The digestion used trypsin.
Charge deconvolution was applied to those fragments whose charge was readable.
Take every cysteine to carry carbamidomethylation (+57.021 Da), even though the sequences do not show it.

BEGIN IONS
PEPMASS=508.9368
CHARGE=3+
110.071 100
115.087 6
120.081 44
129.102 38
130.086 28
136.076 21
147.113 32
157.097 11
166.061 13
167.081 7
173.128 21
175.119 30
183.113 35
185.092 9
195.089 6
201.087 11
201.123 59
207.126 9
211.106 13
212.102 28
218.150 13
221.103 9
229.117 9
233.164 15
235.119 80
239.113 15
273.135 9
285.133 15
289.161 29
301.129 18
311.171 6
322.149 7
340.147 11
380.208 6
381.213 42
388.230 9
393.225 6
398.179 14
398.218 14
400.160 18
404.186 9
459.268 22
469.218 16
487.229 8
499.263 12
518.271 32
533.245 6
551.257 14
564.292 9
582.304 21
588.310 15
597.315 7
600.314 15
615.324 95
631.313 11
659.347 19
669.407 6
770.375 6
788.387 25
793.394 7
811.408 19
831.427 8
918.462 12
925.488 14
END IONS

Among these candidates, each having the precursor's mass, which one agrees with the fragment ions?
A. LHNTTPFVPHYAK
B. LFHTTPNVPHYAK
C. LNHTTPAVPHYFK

Selected: B, LFHTTPNVPHYAK. The matched b and y ions number 6 for A, 11 for B and 1 for C.

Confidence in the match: 99%
Peak assignments: 110.071 = H immonium, 120.081 = F immonium, 129.102 = y1-18, 130.086 = y1-17, 136.076 = Y immonium, 147.113 = y1, 201.123 = y2-17, 207.126 = int(PH-28), 212.102 = int(PN), 218.150 = y2, 221.103 = int(HT-18), 233.164 = a2, 235.119 = int(PH), 239.113 = int(HT), 273.135 = int(HY-28), 285.133 = int(FH), 301.129 = int(HY), 311.171 = int(PNV), 380.208 = b3-18, 381.213 = y3, 398.179 = int(PHY), 398.218 = b3, 469.218 = int(PHYA), 487.229 = int(FHTT), 499.263 = b4, 518.271 = y4, 564.292 = y10^2, 582.304 = b5-18, 600.314 = b5, 615.324 = y5, 793.394 = b7-18, 811.408 = b7, 925.488 = y8